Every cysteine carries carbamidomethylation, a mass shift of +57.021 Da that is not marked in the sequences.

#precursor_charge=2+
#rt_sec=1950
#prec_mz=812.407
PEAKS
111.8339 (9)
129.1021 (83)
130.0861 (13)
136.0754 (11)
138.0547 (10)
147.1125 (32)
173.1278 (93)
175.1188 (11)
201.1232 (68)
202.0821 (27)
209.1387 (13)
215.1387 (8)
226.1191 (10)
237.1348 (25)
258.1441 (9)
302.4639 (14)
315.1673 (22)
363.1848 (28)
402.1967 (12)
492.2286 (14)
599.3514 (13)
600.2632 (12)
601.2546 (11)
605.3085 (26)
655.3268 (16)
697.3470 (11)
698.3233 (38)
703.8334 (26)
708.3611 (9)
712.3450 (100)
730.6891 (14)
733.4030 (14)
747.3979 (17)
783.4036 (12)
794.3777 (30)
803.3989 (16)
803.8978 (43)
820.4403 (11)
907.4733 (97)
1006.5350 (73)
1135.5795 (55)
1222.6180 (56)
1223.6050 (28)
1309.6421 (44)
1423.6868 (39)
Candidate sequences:
1) SLNSSEVSSKLESEK (99%)
Elemental formula: C66H114N18O29
Calculated mass: 1622.7999 Da
Explained intensity: 78%
Bond coverage: 12 of 14
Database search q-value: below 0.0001
Residues whose order the peaks leave open: S1-L2, S13-E14
Explained peaks:
129.1021: y1-H2O
130.0861: y1-NH3
147.1125: y1
173.1278: a2
201.1232: b2
202.0821: internal NS
258.1441: y2-H2O
315.1673: b3
363.1848: y3
402.1967: b4
492.2286: y4
600.2632: b6-H2O
605.3085: y5
655.3268: y12(2+)
703.8334: y13-NH3(2+)
712.3450: y13(2+)
733.4030: y6
803.3989: precursor-H2O(2+)
803.8978: precursor-NH3(2+)
820.4403: y7
907.4733: y8
1006.5350: y9
1135.5795: y10
1222.6180: y11
1309.6421: y12
1423.6868: y13

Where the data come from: organism=Nasonia vitripennis. The peptides come from proteins digested with trypsin. The peptides were measured on Q Exactive HF.